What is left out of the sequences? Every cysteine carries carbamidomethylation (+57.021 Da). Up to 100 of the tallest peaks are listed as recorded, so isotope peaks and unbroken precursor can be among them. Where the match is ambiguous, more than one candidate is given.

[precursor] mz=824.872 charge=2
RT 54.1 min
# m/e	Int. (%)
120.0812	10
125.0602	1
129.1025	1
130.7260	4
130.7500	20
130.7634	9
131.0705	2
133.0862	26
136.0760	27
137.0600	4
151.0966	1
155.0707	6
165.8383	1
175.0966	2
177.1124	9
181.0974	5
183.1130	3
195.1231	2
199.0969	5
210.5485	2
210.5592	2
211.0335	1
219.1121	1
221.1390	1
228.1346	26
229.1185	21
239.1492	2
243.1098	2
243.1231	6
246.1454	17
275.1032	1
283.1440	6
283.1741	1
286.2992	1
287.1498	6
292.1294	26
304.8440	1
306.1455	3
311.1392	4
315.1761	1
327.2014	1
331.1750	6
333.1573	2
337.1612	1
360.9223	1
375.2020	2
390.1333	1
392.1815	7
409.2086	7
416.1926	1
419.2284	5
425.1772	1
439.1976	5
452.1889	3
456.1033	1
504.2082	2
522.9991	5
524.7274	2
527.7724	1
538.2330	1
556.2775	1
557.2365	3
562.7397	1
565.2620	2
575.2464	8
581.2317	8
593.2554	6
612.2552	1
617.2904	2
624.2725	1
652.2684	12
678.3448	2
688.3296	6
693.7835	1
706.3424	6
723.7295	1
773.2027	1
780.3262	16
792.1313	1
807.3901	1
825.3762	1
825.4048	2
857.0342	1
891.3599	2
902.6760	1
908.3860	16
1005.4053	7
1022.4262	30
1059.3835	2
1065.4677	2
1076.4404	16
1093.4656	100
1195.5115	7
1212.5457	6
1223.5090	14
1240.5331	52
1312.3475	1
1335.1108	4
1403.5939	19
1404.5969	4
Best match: AQHDEAQQNAFYQV - 99%
Modifications: none
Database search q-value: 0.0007
From protein: Immunoglobulin G-binding protein A (spa, P38507)
Location: 37-50
Precursor neutral mass: 1647.729 Da
Residues whose order the peaks leave open: A1-H3, Q13-V14
What each peak is:
- imm(F), 120.08
- imm(Y), 136.08
- internal AF, 219.11
- y_2-H2O, 228.13
- y_2-NH3, 229.12
- internal QN, 243.11
- y_2, 246.15
- internal FY-CO, 283.14
- internal YQ, 292.13
- internal FY, 311.14
- internal NAF, 333.16
- b_3, 337.16
- y_3-NH3, 392.18
- y_3, 409.21
- internal FYQ, 439.20
- b_4, 452.19
- b_10-H2O 2+, 538.23
- y_4, 556.28
- b_5, 581.23
- b_11-NH3 2+, 612.26
- a_6, 624.27
- b_6, 652.27
- b_12-NH3 2+, 693.78
- b_7, 780.33
- b_8-NH3, 891.36
- b_8, 908.39
- b_9-NH3, 1005.41
- b_9, 1022.43
- a_10, 1065.47
- b_10-NH3, 1076.44
- b_10, 1093.47
- a_11, 1212.55
- b_11-NH3, 1223.51
- b_11, 1240.53
- b_12, 1403.59
- b_12 isotope, 1404.60

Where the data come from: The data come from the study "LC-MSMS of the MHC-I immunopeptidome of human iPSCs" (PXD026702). Material from Homo sapiens was analysed. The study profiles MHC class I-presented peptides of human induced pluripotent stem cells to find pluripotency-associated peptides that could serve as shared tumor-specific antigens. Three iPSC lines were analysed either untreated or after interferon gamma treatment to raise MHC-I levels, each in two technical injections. Experimental condition: strain: Fibro-iPSC; material: cells; treatment: untreated; extract: MHC class I immunoprecipitation (W6/32). Enzyme field: none; sample not digested. The instrument was Q Exactive HF.